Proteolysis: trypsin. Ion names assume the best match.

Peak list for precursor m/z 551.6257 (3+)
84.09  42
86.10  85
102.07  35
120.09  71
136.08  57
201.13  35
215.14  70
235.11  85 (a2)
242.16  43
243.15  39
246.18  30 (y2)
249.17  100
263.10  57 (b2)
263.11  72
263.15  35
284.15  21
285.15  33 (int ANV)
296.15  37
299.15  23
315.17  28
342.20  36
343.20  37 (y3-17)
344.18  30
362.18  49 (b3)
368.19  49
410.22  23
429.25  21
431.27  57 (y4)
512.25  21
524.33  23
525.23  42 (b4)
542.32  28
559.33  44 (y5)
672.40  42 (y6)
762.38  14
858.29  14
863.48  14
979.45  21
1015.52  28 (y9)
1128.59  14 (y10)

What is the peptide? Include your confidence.
DFVYIEDVIQANVK
Confidence in the match: 99%

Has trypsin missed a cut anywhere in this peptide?
No, none.

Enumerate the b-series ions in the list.
b2, b3 and b4.

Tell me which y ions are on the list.
y2, y4, y5, y6, y9 and y10.

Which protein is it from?
ADP-L-glycero-D-manno-heptose-6-epimerase (AM496_05990, A0ABD4B4N6, Helicobacter pylori), residues 228 to 241 (shared; other genes: 15).